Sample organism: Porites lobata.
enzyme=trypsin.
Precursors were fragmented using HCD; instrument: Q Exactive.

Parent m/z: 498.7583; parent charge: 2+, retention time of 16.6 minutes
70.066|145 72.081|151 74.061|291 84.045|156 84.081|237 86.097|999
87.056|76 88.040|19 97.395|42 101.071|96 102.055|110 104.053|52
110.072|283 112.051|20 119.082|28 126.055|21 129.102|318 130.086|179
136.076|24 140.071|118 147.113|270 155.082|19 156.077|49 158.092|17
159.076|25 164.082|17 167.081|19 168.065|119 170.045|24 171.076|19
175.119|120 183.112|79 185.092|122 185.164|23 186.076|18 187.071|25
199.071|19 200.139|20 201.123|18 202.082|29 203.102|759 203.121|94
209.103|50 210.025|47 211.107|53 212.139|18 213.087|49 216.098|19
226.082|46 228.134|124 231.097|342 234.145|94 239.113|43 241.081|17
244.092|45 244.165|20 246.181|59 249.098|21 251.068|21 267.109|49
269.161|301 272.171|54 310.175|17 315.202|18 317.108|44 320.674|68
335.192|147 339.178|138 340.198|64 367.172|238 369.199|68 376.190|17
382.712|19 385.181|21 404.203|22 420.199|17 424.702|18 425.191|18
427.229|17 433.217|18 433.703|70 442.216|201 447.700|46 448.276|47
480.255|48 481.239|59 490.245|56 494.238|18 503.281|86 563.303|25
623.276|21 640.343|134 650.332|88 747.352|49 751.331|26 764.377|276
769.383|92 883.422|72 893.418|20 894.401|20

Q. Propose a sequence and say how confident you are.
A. INEHEQVK
Certainty: almost certain
Close rivals: none close

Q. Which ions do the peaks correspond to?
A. 86.097: imm L/I; 129.102: y1-H2O; 110.072: imm H; 147.113: y1; 84.081: imm K-NH3; 442.216: y7^2+; 130.086: y1-NH3; 84.045: imm E-H2O; 72.081: imm V; 640.343: y5; 228.134: b2; 102.055: imm E; 101.071: imm Q; 769.383: y6; 503.281: y4; 87.056: imm N; 883.422: y7; 433.703: y7-NH3^2+; 320.674: y5^2+; 246.181: y2; 490.245: parent-NH3^2+; 211.107: b2-NH3; 751.331: b6; 623.276: b5; 200.139: a2; 494.238: b4; 376.190: y6-H2O^2+

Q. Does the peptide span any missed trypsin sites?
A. No site was missed.

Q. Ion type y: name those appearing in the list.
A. y1, y2, y4, y5, y6 and y7.